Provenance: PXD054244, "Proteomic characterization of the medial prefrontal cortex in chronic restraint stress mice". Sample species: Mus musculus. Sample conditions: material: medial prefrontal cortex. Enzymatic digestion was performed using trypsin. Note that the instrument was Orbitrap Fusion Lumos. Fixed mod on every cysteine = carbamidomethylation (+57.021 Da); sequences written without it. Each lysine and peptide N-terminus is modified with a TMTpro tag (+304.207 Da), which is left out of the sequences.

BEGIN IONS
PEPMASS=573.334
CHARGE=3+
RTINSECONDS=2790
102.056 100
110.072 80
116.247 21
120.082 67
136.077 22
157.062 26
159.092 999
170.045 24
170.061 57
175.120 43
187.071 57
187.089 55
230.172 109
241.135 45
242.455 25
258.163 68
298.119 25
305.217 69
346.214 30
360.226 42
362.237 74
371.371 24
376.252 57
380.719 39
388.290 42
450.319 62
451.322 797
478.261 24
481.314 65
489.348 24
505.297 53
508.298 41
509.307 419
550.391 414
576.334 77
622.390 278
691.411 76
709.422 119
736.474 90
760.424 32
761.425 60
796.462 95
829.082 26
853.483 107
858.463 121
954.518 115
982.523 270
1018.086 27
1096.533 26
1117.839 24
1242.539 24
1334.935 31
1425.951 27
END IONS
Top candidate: GFLSSGEWVK (99%)
Elemental formula: C68[13C]14H126N14[15N]4O21 | Explained intensity: 73% | Bond coverage: 9 of 9 | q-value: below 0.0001 | Protein: Malonyl-CoA decarboxylase, mitochondrial (Mlycd, Q99J39) | Residues: 376-385 | Protein's organism: Mus musculus | Observed mass: 1716.980 Da | Order taken from the database: none
Matched peaks:
- y1, 451.322
- y2, 550.391
- y3, 736.474
- y6++, 505.297
- b1, 362.237
- b2, 509.307
- b3, 622.390
- b4, 709.422
- b5, 796.462
- b6, 853.483
- b7, 982.523
- y3-NH3++, 360.226
- b4-H2O, 691.411
- a2, 481.314
- int. GE, 187.071
- imm(E), 102.056
- imm(F), 120.082
- imm(W), 159.092
- tag ion, 305.217